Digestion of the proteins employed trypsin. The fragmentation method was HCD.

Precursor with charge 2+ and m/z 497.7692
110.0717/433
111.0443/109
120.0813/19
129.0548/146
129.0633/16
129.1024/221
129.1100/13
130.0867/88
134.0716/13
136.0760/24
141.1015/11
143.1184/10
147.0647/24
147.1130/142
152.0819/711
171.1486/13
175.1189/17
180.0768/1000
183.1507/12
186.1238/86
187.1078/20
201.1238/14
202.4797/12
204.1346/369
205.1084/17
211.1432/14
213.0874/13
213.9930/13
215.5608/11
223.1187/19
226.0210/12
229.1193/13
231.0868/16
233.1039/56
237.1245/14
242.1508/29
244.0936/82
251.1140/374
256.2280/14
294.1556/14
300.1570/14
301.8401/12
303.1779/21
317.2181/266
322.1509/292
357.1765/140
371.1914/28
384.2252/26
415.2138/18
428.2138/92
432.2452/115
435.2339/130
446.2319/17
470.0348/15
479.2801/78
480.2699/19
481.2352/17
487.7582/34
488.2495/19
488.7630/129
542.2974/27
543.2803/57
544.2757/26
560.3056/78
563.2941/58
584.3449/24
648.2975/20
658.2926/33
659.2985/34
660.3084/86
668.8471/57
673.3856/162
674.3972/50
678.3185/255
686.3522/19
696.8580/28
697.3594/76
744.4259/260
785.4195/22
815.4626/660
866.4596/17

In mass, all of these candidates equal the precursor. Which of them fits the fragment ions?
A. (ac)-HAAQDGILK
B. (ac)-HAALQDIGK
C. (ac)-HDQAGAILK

B, namely (ac)-HAALQDIGK.

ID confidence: confident
Explained peaks: y1 at 147.1130 | y2 at 204.1346 | y3 at 317.2181 | y4 at 432.2452 | y5 at 560.3056 | y6 at 673.3856 | y7 at 744.4259 | y8 at 815.4626 | b1 at 180.0768 | b2 at 251.1140 | b3 at 322.1509 | b4 at 435.2339 | b5 at 563.2941 | b6 at 678.3185 | y1-H2O at 129.1024 | y1-NH3 at 130.0867 | y2-H2O at 186.1238 | y2-NH3 at 187.1078 | y5-H2O at 542.2974 | y5-NH3 at 543.2803 | b2-H2O at 233.1039 | b6-H2O at 660.3084 | a1 at 152.0819 | a2 at 223.1187 | a3 at 294.1556 | prec-H2O²⁺ at 488.7630 | internal-DI-CO at 201.1238 | internal-DI at 229.1193 | internal-LQ at 242.1508 | internal-QD at 244.0936 | internal-LQD at 357.1765 | internal-AALQ at 384.2252 | internal-ALQD at 428.2138 | imm. H at 110.0717